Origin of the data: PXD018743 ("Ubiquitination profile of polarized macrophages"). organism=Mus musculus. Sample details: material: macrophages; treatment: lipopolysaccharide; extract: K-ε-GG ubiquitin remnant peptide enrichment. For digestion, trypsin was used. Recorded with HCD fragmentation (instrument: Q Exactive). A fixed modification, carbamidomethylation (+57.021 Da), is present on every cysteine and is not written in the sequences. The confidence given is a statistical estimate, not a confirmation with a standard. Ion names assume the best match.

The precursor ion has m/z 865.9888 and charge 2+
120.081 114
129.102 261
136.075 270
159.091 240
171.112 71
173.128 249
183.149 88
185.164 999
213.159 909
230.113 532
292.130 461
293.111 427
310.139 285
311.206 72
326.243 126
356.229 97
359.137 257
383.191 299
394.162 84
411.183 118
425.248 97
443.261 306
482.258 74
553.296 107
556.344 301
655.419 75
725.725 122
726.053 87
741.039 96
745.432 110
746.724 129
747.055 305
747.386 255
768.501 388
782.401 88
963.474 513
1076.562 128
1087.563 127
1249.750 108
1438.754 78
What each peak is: 136.08: imm(Y); 171.11: int(IG); 185.16: a2; 213.16: b2; 230.11: int(TQ); 292.13: y2-H2O; 293.11: y2-NH3; 310.14: y2; 326.24: b3; 356.23: int(K[GG]L); 383.19: int(PIGD); 394.16: y3-NH3; 411.18: y3; 425.25: int(LSK[GG]-H2O); 443.26: int(LSK[GG]); 482.26: int(PIGDV); 553.30: int(PIGDVA); 556.34: int(ILSK[GG]); 655.42: b5; 768.50: b6; 963.47: y9; 1076.56: y10; 1249.75: b11
Ranking:
* VILSK[GG]LPIGDVATQY 0.99
Molecular formula: C79H131N19O24; Calculated mass: 1729.9614 Da; Share of listed intensity explained: 72%; Taxon: Mus musculus; Measured neutral mass: 1729.963 Da; Order taken from the database: V1-I2, S4-K5, P7-V11, Q14-Y15